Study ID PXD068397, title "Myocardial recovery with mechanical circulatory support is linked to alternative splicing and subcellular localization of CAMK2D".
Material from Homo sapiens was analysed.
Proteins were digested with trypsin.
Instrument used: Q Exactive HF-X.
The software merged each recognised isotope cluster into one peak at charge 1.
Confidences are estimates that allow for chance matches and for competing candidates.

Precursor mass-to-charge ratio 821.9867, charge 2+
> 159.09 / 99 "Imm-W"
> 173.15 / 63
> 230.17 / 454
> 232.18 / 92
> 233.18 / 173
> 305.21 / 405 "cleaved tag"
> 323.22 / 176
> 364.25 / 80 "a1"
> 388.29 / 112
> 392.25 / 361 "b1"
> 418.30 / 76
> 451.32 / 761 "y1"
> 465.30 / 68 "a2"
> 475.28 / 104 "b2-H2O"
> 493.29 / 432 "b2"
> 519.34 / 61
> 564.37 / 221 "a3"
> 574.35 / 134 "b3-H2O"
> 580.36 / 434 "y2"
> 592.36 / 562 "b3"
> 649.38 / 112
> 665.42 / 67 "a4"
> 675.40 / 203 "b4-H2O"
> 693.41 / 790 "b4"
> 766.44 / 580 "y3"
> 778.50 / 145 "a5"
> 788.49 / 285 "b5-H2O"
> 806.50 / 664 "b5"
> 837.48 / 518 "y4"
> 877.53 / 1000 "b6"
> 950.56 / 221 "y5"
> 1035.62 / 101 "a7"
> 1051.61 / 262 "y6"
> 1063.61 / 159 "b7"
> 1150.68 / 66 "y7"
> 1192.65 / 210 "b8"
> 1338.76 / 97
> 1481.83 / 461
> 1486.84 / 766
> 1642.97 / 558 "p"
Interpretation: (tmtpro)-STVTLAWEK(tmtpro)
Certainty: 99%
Error: +0.1 ppm
Share of listed intensity explained: 78%
Protein match: Titin (TTN, Q8WZ42)
Position in protein: 30576-30584
Precursor neutral mass: 1641.959 Da